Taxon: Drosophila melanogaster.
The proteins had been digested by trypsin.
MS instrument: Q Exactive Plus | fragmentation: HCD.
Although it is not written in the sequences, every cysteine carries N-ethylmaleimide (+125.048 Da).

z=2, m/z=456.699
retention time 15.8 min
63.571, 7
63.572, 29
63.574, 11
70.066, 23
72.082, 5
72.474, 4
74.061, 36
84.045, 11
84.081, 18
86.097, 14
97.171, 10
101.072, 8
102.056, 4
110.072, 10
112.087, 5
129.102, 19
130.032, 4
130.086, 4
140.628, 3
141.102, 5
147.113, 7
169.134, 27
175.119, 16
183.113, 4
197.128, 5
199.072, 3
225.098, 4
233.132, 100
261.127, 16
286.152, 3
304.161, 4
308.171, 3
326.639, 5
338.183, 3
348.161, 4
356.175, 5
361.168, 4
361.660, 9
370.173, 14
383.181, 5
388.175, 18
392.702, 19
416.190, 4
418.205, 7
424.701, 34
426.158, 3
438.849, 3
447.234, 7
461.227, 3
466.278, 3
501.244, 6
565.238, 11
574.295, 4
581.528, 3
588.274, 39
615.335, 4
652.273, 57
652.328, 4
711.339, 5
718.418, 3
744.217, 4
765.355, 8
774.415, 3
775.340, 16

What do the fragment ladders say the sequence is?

Precursor record: m/z 456.699 | charge 2+ | neutral mass 911.383 Da.

y fragments, read from the C-terminus, starting with one water and one proton (19.018):
y1 175.119: +156.101 = R
y2 304.161: +129.042 = E
y3 418.205: +114.044 = N
y4 565.238: +147.033 = M(+15.99)
y5 652.273: +87.035 = S
y6 765.355: +113.082 = L/I
How far from the last y ion to MH+? 147.04 = M(+15.99)

b series, N-terminal residue first, counted from a proton (1.007):
b2 261.127: +260.120 = a gap (could be L/I + M(+15.99), or P + Y, in either order)
b3 348.161: +87.034 = S

Matched to M[Oxidation]ISM[Oxidation]NER, 911.384 Da calc. The masses do not tell L from I, so that choice is not read from the ladders.

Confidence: 99%
Ions assigned:
84.045 E-H2O immonium
86.097 L/I immonium
102.056 E immonium
112.087 R-NH3 immonium
175.119 y1
197.128 b2-CH4SO
233.132 a2
261.127 b2
286.152 y2-H2O
304.161 y2
326.639 y5^2
348.161 b3
383.181 y6^2
418.205 y3
424.701 parent-CH4SO^2
501.244 y4-CH4SO
565.238 y4
588.274 y5-CH4SO
652.273 y5
765.355 y6